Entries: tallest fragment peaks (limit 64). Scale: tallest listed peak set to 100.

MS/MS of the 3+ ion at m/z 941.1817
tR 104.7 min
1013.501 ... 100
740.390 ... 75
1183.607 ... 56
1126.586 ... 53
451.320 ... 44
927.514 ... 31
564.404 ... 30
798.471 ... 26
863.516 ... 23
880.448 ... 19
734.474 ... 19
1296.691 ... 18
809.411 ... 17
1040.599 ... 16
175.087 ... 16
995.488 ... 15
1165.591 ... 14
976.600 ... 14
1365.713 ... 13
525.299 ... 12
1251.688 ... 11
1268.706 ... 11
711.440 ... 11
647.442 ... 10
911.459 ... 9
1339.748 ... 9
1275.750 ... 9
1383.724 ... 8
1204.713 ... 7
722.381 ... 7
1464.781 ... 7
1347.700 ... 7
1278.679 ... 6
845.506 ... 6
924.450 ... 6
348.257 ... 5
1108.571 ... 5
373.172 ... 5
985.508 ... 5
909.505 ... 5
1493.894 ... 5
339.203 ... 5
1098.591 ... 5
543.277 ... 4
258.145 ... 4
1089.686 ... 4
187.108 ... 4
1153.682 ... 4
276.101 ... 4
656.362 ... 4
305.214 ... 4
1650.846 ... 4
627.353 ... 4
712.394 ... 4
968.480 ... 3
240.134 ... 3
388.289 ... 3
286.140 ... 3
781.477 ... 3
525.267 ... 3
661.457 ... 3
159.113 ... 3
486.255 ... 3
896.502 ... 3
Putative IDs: {"[TMTpro]-GYTNW[Oxidation]AIGLSVADLIESM[Oxidation]LK[TMTpro]": "75%"}
Fragment assignments: int. SV-CO 159.113, int. SV 187.108, int. GLS-H2O 240.134, int. GLS 258.145, int. VAD 286.140, whole tag 305.214, int. SVAD 373.172, y1 451.320, b2 525.299, y2 564.404, y3-CH4SO 647.442, y3 711.440, a4 712.394, b4-H2O 722.381, y4-CH4SO 734.474, b4 740.390, y4 798.471, y5-CH4SO 863.516, y14-NH3^2 896.502, y5-H2O 909.505, b5-H2O 924.450, y5 927.514, y6-CH4SO 976.600, a6 985.508, b6-H2O 995.488, b6 1013.501, y6 1040.599, y7-CH4SO 1089.686, y17^2 1098.591, b7-H2O 1108.571, b7 1126.586, y7 1153.682, b8-H2O 1165.591, b8 1183.607, y8-CH4SO 1204.713, y8-NH3 1251.688, y8 1268.706, y9-CH4SO 1275.750, b9-H2O 1278.679, b9 1296.691, y9 1339.748, b10-H2O 1365.713, b10 1383.724, b11-H2O 1464.781, b13-H2O 1650.846

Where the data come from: Taxon: Rattus norvegicus. The sample: material: hippocampus; time: aged (70 weeks old at start); tmt mix: ethanol gavage and water gavage rats; fraction: 12. Protein digestion was performed with trypsin. MS/MS acquired on Q Exactive HF.